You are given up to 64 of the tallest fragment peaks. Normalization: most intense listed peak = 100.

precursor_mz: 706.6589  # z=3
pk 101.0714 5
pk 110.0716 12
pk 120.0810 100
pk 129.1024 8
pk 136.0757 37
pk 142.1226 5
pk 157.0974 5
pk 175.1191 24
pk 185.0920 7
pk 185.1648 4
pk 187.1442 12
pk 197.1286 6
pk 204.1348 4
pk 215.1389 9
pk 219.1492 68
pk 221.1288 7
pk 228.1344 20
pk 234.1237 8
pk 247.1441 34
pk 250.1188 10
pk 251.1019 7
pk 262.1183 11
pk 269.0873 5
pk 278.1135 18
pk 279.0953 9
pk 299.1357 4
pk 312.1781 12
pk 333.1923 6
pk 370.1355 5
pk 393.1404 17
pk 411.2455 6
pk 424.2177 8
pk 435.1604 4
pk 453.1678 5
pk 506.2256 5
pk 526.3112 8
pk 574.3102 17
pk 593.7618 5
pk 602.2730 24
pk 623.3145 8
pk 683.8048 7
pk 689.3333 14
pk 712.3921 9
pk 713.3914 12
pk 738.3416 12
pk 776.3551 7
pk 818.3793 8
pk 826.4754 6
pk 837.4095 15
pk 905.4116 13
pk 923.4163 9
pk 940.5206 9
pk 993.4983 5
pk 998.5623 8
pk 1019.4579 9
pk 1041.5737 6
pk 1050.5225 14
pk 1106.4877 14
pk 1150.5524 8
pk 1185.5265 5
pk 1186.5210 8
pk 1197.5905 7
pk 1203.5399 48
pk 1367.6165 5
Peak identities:
175.1191	y1 +R
312.1781	y2 +H
411.2455	y3 +V
574.3102	y4 +Y
689.3333	y5 +D
818.3793	y6 +E
905.4116	y7 +S
1019.4579	y8 +N
1106.4877	y9 +S
1203.5399	y10 +P
602.2730	y10^2
683.8048	y11^2 +Y
247.1441	b2 +FV
1185.5265	y10-H2O
1186.5210	y10-NH3
593.7618	y10-NH3^2
219.1492	a2
157.0974	int PS-CO
185.0920	int PS
228.1344	int IN
250.1188	int NY-CO
251.1019	int YD-CO
278.1135	int NY
279.0953	int YD
299.1357	int PSN
393.1404	int NYD
506.2256	int INYD
110.0716	imm(H)
120.0810	imm(F)
136.0757	imm(Y)
Proposed sequence: FVINYDYPSNSEDYVHR
Confidence: 0.99
Not ruled out: none in contention
Modifications: none | Precursor error: +2.8 ppm | Matched intensity: 69% | Bonds covered: 12 of 16 | Source protein: RNA helicase (DmRH5, Q8MZI3) | Protein positions: 475-491 | Species: Drosophila melanogaster | Neutral mass: 2116.955 Da

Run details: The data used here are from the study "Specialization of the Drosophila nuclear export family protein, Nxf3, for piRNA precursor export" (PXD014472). The material is from Drosophila melanogaster. Recorded for this sample: strain: w1118; material: ovary; genotype: wild type (control); time: 3-5 days old; treatment: Nxf3 immunoprecipitation; extract: anti-Nxf3 immunoprecipitate, on-bead trypsin digest. Protease used: trypsin. Fragmentation by HCD; spectra measured on Q Exactive HF.